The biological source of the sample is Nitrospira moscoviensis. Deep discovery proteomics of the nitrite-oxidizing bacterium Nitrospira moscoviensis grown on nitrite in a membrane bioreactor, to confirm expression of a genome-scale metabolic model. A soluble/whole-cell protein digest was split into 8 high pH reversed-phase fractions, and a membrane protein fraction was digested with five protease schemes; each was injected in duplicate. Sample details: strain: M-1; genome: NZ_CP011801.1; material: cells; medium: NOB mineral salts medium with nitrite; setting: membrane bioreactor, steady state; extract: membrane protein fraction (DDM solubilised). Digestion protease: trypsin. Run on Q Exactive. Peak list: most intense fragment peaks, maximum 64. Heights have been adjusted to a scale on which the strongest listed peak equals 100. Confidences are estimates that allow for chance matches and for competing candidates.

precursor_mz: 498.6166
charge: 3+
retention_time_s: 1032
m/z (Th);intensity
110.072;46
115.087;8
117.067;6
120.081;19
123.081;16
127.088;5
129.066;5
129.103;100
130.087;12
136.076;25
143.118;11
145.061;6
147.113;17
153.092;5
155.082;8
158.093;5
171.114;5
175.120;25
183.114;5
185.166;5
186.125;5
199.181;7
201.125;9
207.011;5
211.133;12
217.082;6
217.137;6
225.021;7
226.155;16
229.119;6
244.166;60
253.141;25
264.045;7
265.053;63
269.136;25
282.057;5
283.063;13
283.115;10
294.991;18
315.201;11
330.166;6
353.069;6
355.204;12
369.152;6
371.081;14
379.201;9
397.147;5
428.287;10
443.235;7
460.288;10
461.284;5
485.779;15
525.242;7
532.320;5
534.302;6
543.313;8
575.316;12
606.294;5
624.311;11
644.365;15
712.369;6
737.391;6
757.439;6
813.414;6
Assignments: {"147.113": "y1 +K", "244.166": "y2 +P", "315.201": "y3 +A", "428.287": "y4 +L", "543.313": "y5 +D", "644.365": "y6 +T", "757.439": "y7 +L", "145.061": "b2 +GS", "397.147": "b4 +DH", "525.242": "b5 +K", "624.311": "b6 +V", "737.391": "b7 +L", "129.103": "y1-H2O", "130.087": "y1-NH3", "226.155": "y2-H2O", "606.294": "b6-H2O", "117.067": "a2", "369.152": "a4", "330.166": "LTD internal", "110.072": "imm(H)"}
Candidate: GSDHKVLLTDLAPK
ID confidence: 0.99
Modified residues: none
Formula: C66H112N18O21
Calculated monoisotopic mass: 1492.8249 Da
Error: +2.0 ppm
Matched intensity: 42%
Taxon: Nitrospira moscoviensis
Residues whose order the peaks leave open: G1-S2, D3-H4